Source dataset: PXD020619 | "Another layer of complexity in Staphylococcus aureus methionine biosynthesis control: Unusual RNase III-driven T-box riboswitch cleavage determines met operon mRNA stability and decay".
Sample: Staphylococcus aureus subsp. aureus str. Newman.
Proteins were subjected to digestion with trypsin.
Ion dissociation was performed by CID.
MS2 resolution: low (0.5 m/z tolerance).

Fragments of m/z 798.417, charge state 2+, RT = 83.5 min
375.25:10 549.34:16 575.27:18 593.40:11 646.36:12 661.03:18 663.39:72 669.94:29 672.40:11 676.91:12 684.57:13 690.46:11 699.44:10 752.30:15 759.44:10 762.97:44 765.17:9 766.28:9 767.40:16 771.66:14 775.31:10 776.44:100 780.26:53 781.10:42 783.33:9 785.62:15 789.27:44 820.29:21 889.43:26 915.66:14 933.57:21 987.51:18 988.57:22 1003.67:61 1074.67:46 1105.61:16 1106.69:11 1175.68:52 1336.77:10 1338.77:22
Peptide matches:
1) SGIYTANLINSSDIK (prob. 99%)
Molecular formula: C69H114N18O25; Monoisotopic mass: 1594.8203 Da; Intensity explained: 61%; Bonds covered: 10 of 14; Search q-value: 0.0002; Protein match: 65 kDa membrane protein (NWMN_1872, A6QIG2); Protein's organism: Staphylococcus aureus; Precursor neutral mass: 1594.819 Da; Stretches of unproven order: S1-I3, I14-K15
Identified fragments:
776.44 → y7
663.39 → y6
1003.67 → y9
1175.68 → y11
1074.67 → y10
789.27 → parent-H2O++
669.94 → y12++
889.43 → y8
1338.77 → y12
933.57 → b9
661.03 → y12-H2O++
575.27 → b6-H2O
549.34 → y5
646.36 → y6-NH3
690.46 → b7-NH3
593.40 → b6
375.25 → y3
759.44 → y7-NH3
1336.77 → b13